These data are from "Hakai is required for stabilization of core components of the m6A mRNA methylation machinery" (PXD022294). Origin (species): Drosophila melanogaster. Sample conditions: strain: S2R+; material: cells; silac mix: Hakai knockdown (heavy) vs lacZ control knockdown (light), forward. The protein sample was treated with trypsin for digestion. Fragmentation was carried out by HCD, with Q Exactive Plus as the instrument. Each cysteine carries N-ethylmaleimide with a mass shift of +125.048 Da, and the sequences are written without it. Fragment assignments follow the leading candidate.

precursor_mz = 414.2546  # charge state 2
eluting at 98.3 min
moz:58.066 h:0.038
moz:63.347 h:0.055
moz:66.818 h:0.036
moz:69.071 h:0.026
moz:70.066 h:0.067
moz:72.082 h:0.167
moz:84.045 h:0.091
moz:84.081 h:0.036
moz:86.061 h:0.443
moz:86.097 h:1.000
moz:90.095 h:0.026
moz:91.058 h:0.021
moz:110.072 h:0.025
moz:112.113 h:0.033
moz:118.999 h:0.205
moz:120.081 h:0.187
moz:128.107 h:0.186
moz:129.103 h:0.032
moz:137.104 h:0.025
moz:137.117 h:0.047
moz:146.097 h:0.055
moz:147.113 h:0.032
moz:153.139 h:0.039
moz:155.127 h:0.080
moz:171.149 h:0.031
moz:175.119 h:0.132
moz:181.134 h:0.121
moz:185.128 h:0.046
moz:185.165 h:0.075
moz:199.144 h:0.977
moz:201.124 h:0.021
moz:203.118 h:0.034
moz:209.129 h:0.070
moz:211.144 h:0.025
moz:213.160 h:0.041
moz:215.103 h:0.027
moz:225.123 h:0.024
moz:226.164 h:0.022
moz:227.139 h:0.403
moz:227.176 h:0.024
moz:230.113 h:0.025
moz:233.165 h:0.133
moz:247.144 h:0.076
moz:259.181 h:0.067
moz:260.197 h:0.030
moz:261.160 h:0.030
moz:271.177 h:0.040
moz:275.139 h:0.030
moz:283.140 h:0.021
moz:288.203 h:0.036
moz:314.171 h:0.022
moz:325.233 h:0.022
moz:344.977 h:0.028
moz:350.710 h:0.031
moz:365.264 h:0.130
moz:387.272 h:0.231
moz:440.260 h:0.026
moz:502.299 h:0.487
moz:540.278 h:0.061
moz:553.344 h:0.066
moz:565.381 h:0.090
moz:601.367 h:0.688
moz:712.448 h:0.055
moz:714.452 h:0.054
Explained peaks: y1 175.119; y2 288.203; y3 387.272; y4 502.299; y5 601.367; y6 714.452; b2 227.139; y2-NH3 271.177; b2-H2O 209.129; a1 86.061; a2 199.144; internal LV-CO 185.165; internal LV 213.160; internal VD 215.103; internal VDV 314.171; V immonium 72.082; L/I immonium 86.097
Shortlist:
1) (+42.01)-ALVDVLR (confidence 85%)
Mods: acetylation on the N-terminus; Theoretical neutral mass: 826.4913 Da; Precursor mass error: +4.1 ppm; Explained intensity: 65%; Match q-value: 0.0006; Order taken from the database: none